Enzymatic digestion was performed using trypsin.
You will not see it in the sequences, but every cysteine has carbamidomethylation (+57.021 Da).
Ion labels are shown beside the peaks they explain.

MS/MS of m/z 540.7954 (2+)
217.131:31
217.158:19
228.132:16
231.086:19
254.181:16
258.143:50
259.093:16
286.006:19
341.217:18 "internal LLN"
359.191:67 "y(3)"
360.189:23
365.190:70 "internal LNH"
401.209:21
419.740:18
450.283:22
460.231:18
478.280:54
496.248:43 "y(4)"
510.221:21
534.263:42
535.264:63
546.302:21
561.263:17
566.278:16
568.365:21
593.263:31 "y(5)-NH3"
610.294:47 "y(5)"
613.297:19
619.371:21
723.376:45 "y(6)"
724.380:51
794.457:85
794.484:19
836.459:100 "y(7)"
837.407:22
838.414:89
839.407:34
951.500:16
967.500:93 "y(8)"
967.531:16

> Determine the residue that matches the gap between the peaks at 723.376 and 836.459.
The separation is 113.083, consistent with leucine or isoleucine (L/I) at residue mass 113.084.

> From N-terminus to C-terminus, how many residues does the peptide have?
Peptide length = 9 residues.

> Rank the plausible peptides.
IMLLNHPDK
Conf.: 99%
Close rivals: -

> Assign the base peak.
The signal at m/z 836.459 is annotated y(7): the last 7 residues (LLNHPDK), charge 1+.

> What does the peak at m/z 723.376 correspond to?
The peak at m/z 723.376 belongs to y(6), i.e. the last 6 residues (LNHPDK), charge 1+.